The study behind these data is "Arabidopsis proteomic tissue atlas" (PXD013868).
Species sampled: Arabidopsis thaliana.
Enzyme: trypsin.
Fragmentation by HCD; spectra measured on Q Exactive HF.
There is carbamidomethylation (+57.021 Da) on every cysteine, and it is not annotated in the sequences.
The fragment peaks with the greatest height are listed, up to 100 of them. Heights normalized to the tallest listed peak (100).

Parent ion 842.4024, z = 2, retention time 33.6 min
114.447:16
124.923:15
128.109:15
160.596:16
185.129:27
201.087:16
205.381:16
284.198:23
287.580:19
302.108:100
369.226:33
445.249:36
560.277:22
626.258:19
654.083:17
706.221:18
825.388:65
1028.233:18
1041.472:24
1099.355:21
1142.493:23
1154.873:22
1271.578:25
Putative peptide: ALVEETTDHQDVNGR
Assignment confidence: 0.99
Chemical formula: C68H110N22O28; Monoisotopic mass: 1682.7860 Da; Precursor mass error: +2.5 ppm; Intensity explained: 36%; Bond coverage: 7 of 14; Protein's organism: Arabidopsis thaliana; Observed mass: 1682.790 Da; Order taken from the database: A1-L2, E5-T6, T7-D8, H9-Q10, V12-R15
Fragment annotation:
445.249  y4
560.277  y5
825.388  y7
1041.472  y9
1271.578  y11
185.129  b2
284.198  b3